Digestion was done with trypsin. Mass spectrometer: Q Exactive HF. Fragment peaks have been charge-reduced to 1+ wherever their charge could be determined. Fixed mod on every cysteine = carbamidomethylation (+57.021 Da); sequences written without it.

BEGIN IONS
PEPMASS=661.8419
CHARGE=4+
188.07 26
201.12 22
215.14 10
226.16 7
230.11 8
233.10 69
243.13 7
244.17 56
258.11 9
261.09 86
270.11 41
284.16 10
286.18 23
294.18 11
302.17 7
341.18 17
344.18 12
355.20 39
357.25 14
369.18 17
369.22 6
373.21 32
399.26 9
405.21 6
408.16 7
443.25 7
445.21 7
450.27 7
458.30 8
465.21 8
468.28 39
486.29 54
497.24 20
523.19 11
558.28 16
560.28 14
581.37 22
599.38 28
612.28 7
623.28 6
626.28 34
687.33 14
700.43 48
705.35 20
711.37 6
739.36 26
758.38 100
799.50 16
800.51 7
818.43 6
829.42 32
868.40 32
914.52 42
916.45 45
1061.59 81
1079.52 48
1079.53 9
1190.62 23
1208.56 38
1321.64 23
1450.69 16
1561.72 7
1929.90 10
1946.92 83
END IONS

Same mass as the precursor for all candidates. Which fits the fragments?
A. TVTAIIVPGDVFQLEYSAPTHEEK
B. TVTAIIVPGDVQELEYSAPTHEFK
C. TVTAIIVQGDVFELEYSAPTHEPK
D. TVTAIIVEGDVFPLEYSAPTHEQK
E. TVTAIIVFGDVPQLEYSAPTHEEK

Answer: B
Matched ions (b and y): 6 for A, 15 for B, 7 for C, 7 for D and 6 for E.

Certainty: 99%
Peaks accounted for:
m/z 758.38: y6
m/z 1946.92: y17
m/z 486.29: b5
m/z 1079.52: y9
m/z 916.45: y8
m/z 270.11: internal-PGD
m/z 468.28: b5-H2O
m/z 355.20: b4-H2O
m/z 1208.56: y10
m/z 626.28: internal-PGDVQE
m/z 829.42: y7
m/z 373.21: b4
m/z 599.38: b6
m/z 1321.64: y11
m/z 286.18: internal-TAI
m/z 581.37: b6-H2O
m/z 201.12: b2
m/z 497.24: internal-PGDVQ
m/z 369.18: internal-VPGD
m/z 1450.69: y12
m/z 560.28: y4
m/z 294.18: y2
m/z 284.16: b3-H2O
m/z 1929.90: y17-NH3
m/z 215.14: internal-EL-CO
m/z 258.11: internal-QE
m/z 399.26: internal-TAII
m/z 465.21: internal-PTHE
m/z 458.30: a5
m/z 230.11: internal-QE-CO
m/z 243.13: internal-EL
m/z 302.17: b3
m/z 1561.72: y13-NH3
m/z 612.28: internal-PTHEF
m/z 405.21: y3-H2O